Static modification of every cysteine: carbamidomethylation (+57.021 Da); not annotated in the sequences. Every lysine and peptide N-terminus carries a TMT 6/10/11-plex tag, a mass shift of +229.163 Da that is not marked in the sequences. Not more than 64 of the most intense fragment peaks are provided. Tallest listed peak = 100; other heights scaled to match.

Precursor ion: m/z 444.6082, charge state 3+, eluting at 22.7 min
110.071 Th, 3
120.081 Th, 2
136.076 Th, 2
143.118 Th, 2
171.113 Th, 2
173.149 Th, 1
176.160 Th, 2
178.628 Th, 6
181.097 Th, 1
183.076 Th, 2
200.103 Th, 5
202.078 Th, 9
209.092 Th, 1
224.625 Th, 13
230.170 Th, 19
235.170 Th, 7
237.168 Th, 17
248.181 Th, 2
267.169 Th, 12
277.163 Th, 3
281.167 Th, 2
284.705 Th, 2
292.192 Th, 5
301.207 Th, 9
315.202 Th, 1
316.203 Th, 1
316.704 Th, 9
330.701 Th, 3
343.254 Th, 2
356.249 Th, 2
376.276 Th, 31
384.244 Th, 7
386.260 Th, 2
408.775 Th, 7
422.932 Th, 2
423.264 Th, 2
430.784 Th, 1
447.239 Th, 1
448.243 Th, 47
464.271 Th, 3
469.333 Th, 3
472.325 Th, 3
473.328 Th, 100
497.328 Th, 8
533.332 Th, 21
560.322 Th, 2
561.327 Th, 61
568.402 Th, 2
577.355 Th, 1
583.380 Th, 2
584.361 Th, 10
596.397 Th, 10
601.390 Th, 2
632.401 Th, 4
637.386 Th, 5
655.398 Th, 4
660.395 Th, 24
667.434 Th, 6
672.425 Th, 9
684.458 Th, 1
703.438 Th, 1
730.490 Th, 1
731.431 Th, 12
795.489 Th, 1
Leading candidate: AM[+15.9949]IVAQPK
Estimated confidence: 0.99
Next best: none in contention
Calculated monoisotopic mass: 1330.8048 Da
Explained intensity: 76%
Order not shown by the fragments: none
Marked peaks:
m/z 473.328: y(2)
m/z 561.327: b(3)
m/z 448.243: b(2)
m/z 376.276: y(1)
m/z 660.395: b(4)
m/z 533.332: a(3)
m/z 230.170: tag ion
m/z 237.168: y(2)²⁺
m/z 731.431: b(5)
m/z 584.361: y(3)-NH3
m/z 596.397: b(4)-CH4SO
m/z 301.207: b(1)
m/z 672.425: y(4)
m/z 497.328: b(3)-CH4SO
m/z 384.244: b(2)-CH4SO
m/z 667.434: b(5)-CH4SO
m/z 200.103: AQ internal
m/z 655.398: y(4)-NH3
m/z 632.401: a(4)
m/z 601.390: y(3)
m/z 583.380: y(3)-H2O
m/z 143.118: VA-CO internal
m/z 171.113: VA internal
m/z 703.438: a(5)
m/z 795.489: b(6)-CH4SO

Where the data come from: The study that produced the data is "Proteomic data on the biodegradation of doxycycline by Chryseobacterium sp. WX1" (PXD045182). The sample was obtained from Chryseobacterium sp. P567. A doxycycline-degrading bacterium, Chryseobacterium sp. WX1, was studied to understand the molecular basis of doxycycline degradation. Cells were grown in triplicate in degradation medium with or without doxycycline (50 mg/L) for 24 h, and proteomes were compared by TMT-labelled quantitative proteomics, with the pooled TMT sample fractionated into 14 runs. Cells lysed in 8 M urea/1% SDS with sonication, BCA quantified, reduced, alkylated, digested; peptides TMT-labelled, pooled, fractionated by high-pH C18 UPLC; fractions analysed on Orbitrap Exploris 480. Experimental condition: strain: WX1; material: cells; time: 24 h; medium: doxycycline degradation medium. The peptides result from digestion with trypsin. Precursors were fragmented using HCD; instrument: Orbitrap Exploris 480.